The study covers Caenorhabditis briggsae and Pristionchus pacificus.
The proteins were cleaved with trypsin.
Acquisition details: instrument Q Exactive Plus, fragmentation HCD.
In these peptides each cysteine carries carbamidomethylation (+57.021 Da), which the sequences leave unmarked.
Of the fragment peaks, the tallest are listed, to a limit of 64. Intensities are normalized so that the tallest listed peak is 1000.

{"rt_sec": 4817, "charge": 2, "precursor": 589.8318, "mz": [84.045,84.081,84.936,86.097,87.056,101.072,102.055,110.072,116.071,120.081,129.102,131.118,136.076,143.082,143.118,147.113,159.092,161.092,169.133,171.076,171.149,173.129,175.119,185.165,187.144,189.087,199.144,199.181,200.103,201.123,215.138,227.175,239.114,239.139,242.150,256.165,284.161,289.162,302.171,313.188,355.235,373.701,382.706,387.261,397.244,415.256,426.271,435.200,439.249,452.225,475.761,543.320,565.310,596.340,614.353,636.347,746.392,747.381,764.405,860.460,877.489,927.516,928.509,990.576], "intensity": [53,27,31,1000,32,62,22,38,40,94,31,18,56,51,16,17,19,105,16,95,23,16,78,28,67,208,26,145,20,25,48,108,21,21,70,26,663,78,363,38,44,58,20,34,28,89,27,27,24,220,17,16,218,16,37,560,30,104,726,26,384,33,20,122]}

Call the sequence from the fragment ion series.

The precursor at m/z 589.8318 with charge 2+ has a neutral mass of 1177.649 Da.

From the C-terminus, the y series, with water plus one proton (19.018) as its origin:
y1 175.119: +156.101 = R
y2 289.162: +114.043 = N
y3 452.225: +163.063 = Y
y4 565.310: +113.085 = L/I
y5 636.347: +71.037 = A
y6 764.405: +128.058 = Q
y7 877.489: +113.084 = L/I
y8 990.576: +113.087 = L/I
Subtracting the last y ion from MH+: 188.08 = maybe G + M, or S + T; order not shown

b ladder, starting at 1.007 for a proton, read from the N-terminus:
b2 189.087: +188.080 = maybe G + M, or S + T; order not shown
b3 302.171: +113.084 = L/I
b4 415.256: +113.085 = L/I
b5 543.320: +128.064 = Q
b6 614.353: +71.033 = A

Combined: <188.080>LLQALYNR. These steps give only the mass of each gap. L = Leu or Ile.

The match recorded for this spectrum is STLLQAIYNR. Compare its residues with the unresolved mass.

ST weighs 188.080, for the gap of 188.080.
Peptide mass: 1177.646 Da (calculated).

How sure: confident
Identified fragments:
84.05: Q-NH3 immonium
86.10: L/I immonium
87.06: N immonium
101.07: Q immonium
136.08: Y immonium
161.09: a2
171.08: b2-H2O
175.12: y1
187.14: int(TL-CO)
189.09: b2
199.18: int(LL-CO)
200.10: int(QA)
215.14: int(TL)
227.18: int(LL)
242.15: int(LQ)
284.16: b3-H2O
289.16: y2
302.17: b3
313.19: int(LQA)
355.24: int(LLQ)
382.71: y6 2+
387.26: a4
397.24: b4-H2O
415.26: b4
426.27: int(LLQA)
435.20: y3-NH3
439.25: y7 2+
452.23: y3
543.32: b5
565.31: y4
596.34: b6-H2O
614.35: b6
636.35: y5
747.38: y6-NH3
764.41: y6
860.46: y7-NH3
877.49: y7
990.58: y8